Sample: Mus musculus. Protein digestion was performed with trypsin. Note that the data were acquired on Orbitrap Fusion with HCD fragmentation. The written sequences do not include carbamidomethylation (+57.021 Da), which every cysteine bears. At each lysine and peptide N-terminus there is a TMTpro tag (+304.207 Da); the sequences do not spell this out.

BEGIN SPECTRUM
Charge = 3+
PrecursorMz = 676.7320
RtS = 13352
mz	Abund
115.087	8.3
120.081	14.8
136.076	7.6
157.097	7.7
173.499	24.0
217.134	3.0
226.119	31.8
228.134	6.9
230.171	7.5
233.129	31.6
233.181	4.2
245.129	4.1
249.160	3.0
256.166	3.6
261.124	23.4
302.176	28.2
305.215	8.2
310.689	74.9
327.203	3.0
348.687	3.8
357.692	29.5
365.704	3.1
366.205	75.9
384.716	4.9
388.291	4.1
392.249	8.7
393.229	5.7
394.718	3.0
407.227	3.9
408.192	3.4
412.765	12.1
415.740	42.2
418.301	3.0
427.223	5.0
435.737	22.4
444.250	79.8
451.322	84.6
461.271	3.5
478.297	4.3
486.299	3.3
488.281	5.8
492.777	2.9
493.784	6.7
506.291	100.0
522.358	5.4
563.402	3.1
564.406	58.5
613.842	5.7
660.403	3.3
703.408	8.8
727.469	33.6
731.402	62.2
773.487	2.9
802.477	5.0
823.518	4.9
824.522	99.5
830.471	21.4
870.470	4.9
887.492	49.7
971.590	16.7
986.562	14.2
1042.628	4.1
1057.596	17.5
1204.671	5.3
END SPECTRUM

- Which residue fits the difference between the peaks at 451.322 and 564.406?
  A gap of 113.084 fits leucine or isoleucine (L/I), residue mass 113.084.

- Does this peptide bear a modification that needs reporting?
  No, nothing to report.

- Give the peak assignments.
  [(451.322, "y1"), (564.406, "y2"), (727.469, "y3"), (824.522, "y4"), (412.765, "y4++"), (971.590, "y5"), (486.299, "y5++"), (1042.628, "y6"), (392.249, "b1"), (506.291, "b2"), (731.402, "b4"), (830.471, "b5"), (887.492, "b6"), (986.562, "b7"), (1057.596, "b8"), (1204.671, "b9"), (488.281, "b2-H2O"), (870.470, "b6-NH3"), (478.297, "a2"), (703.408, "a4"), (802.477, "a5"), (157.097, "int(VG)"), (217.134, "int(FP-CO)"), (226.119, "int(PQ)"), (228.134, "int(QV)"), (233.129, "int(PY-CO)"), (245.129, "int(FP)"), (256.166, "int(VGV)"), (261.124, "int(PY)"), (327.203, "int(VGVA)"), (408.192, "int(FPY)"), (120.081, "immonium F"), (136.076, "immonium Y"), (305.215, "tag ion")]

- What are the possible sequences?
  SNPQVGVAFPYIK - very strong, 99%

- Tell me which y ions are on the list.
  y1, y2, y3, y4, y5 and y6.

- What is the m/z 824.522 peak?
  The annotation at m/z 824.522 is y4, which stands for the last 4 residues (PYIK), charge 1+.